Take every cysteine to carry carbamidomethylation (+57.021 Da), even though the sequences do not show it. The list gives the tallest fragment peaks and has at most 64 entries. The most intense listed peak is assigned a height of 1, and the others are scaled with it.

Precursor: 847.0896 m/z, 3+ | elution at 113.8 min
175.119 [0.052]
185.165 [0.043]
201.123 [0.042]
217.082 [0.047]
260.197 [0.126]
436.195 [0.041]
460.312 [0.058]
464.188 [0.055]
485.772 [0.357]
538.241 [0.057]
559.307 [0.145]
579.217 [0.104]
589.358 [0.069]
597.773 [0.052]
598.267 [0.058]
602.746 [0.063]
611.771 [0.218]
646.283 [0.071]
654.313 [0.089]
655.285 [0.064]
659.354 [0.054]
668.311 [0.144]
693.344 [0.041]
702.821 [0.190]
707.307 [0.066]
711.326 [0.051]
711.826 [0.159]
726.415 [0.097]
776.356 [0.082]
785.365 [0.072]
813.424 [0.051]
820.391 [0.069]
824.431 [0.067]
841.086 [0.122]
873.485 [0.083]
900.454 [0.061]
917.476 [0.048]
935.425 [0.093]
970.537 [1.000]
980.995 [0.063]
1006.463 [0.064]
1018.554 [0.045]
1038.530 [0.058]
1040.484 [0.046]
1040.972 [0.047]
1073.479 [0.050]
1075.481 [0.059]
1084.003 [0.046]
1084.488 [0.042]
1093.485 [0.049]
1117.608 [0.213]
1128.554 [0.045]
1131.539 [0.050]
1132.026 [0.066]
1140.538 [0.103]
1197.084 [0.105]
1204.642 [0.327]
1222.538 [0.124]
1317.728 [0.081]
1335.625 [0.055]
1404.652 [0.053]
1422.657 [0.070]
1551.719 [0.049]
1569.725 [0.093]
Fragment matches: 970.537 [y8], 485.772 [y8^2], 1204.642 [y10], 611.771 [b11^2], 1117.608 [y9], 702.821 [b13-H2O^2], 711.826 [b13^2], 559.307 [y9^2], 668.311 [b12^2], 260.197 [y2], 1222.538 [b11], 841.086 [precursor-H2O^3], 1197.084 [b21^2], 579.217 [b5], 1140.538 [b20^2], 726.415 [y6], 1569.725 [b14], 935.425 [b8], 873.485 [y7], 776.356 [b14-H2O^2], 1317.728 [y11], 785.365 [b14^2], 1422.657 [b13], 589.358 [y5], 820.391 [b7], 1132.026 [b20-NH3^2], 707.307 [b6], 1006.463 [b9], 1075.481 [b10-H2O], 598.267 [int. PFHES], 460.312 [y4], 1038.530 [y18^2], 538.241 [b10-H2O^2], 464.188 [b4], 1335.625 [b12], 1404.652 [b13-H2O], 1131.539 [b20-H2O^2], 1093.485 [b10], 1551.719 [b14-H2O], 217.082 [int. SE], 1084.003 [b19^2], 1040.484 [b18^2], 201.123 [int. LS], 436.195 [a4]
Best match: (pyro)-QSQHDKIDASELSFPFHESILK [almost certain, 99%]
PTMs: cyclisation to pyroglutamate on the N-terminus; Calculated mass: 2538.2391 Da; Precursor error: +3.1 ppm; Cleavages seen: 18 of 21; Protein: Lamina-associated polypeptide 2, isoform alpha (TMPO, P42166); Protein positions: 479-500; Neutral mass: 2538.247 Da; Residues whose order the peaks leave open: Q1-H4

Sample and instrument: The analysed material came from Homo sapiens. The sample: material: glioblastoma cell line cells. Fragmentation was done with HCD.